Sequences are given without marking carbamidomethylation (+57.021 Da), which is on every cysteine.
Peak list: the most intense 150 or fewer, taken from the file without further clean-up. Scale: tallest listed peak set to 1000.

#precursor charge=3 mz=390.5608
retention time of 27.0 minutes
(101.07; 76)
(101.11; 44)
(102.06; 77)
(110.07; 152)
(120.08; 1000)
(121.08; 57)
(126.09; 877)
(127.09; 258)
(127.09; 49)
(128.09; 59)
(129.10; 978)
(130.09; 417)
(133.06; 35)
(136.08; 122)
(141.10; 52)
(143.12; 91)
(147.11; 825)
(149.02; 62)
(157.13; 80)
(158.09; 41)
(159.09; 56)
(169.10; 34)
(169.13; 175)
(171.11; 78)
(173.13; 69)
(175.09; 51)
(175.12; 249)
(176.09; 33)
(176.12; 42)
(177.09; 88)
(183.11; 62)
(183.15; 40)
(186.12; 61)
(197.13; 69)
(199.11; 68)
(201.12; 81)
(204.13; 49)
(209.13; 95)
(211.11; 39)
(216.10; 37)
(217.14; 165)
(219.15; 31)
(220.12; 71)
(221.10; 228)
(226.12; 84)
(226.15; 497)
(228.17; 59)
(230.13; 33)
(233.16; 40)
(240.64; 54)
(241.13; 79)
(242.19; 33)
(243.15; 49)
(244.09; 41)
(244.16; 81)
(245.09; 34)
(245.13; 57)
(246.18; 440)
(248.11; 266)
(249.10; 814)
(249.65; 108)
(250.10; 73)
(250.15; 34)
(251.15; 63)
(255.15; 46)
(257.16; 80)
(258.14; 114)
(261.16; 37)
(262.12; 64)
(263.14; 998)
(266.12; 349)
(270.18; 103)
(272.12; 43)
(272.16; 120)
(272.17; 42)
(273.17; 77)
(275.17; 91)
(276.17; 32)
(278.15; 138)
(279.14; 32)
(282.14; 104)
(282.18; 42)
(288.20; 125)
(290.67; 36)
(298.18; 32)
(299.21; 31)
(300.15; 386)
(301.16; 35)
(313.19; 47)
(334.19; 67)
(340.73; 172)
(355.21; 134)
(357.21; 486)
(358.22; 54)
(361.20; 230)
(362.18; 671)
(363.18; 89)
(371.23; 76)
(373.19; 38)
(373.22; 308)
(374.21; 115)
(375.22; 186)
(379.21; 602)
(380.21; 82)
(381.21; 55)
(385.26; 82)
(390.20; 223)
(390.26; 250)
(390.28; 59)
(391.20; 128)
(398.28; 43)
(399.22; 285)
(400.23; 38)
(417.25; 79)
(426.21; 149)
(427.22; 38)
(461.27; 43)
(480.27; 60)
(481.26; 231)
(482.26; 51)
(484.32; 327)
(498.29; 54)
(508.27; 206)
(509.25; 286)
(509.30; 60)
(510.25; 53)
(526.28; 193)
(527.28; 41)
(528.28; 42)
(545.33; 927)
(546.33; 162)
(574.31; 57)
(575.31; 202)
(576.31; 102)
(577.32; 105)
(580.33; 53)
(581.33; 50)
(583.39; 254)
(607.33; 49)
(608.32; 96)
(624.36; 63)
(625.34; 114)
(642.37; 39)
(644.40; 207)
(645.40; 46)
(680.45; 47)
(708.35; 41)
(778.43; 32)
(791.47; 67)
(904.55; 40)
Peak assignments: 147.11 y1; 246.18 y2; 375.22 y3; 545.33 y4; 273.17 y4^2; 644.40 y5; 791.47 y6; 904.55 y7; 266.12 b2; 379.21 b3; 526.28 b4; 625.34 b5; 129.10 y1-H2O; 130.09 y1-NH3; 228.17 y2-H2O; 357.21 y3-H2O; 248.11 b2-H2O; 249.10 b2-NH3; 361.20 b3-H2O; 362.18 b3-NH3; 508.27 b4-H2O; 509.25 b4-NH3; 607.33 b5-H2O; 608.32 b5-NH3; 778.43 b6-NH3; 101.07 a1; 498.29 a4; 233.16 internal LF-CO; 242.19 internal VK[+42.0106]-CO; 251.15 internal HL; 261.16 internal LF; 270.18 internal VK[+42.0106]; 272.16 internal K[+42.0106]E-CO; 282.14 internal K[+42.0106]E-H2O; 300.15 internal K[+42.0106]E; 381.21 internal VK[+42.0106]E-H2O; 399.22 internal VK[+42.0106]E; 417.25 internal FVK[+42.0106]; 101.11 imm(K); 102.06 imm(E); 110.07 imm(H); 120.08 imm(F); 126.09 imm(K(ac)-NH3); 143.12 imm(K(ac)); 121.08 imm(F) 13C; 127.09 imm(K(ac)-NH3) 13C; 250.10 b2-NH3 13C; 301.16 internal K[+42.0106]E 13C; 358.22 y3-H2O 13C; 363.18 b3-NH3 13C; 380.21 b3 13C; 400.23 internal VK[+42.0106]E 13C; 510.25 b4-NH3 13C; 527.28 b4 13C; 546.33 y4 13C; 645.40 y5 13C
Peptide call: QHLFVK[+42.0106]EVK (0.90)
Mods: acetylation on K6; Formula: C55H88N14O14; Calculated mass: 1168.6604 Da; Precursor mass error: +0.1 ppm; Observed mass: 1168.661 Da; Residues whose order the peaks leave open: Q1-H2

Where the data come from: Species listed for the study: Homo sapiens and Mycobacterium tuberculosis H37Rv. Proof-of-concept study testing whether pulmonary tuberculosis can be diagnosed from exhaled breath condensate (EBC) by detecting Mycobacterium tuberculosis lipids, lipoarabinomannan and proteins. Label-free proteomics compared individual EBCs from smear-positive adult TB patients and culture- or smear-positive children with healthy adults, healthy children and adults with bacterial pneumonia, and followed some children during anti-TB treatment. Recorded for this sample: material: exhaled breath condensate; extract: total protein, trypsin digest. The digestion used trypsin. The mass spectrometer was Q Exactive HF-X.